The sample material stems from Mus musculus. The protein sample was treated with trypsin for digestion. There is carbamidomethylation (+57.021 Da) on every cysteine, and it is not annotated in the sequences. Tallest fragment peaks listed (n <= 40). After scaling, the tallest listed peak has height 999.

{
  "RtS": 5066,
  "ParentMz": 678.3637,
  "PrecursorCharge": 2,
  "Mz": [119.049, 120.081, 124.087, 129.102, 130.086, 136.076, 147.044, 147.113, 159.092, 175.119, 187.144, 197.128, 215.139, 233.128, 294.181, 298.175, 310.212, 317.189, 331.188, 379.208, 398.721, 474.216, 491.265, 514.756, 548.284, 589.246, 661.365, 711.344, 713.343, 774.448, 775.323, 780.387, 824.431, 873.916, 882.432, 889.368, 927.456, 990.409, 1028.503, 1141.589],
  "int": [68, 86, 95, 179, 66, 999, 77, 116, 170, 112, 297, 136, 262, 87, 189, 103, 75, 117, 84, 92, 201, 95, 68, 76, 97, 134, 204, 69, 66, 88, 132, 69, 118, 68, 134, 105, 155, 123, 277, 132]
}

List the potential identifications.
ITITFQDKDFK - 99%

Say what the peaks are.
mz,ion
187.14,a2
1028.50,y8
215.14,b2
294.18,y2
129.10,y1-H2O
927.46,y7
197.13,b2-H2O
1141.59,y9
147.11,y1
120.08,Imm-F
514.76,y8++
310.21,b3-H2O
780.39,y6
130.09,y1-NH3

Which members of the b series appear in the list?
b2.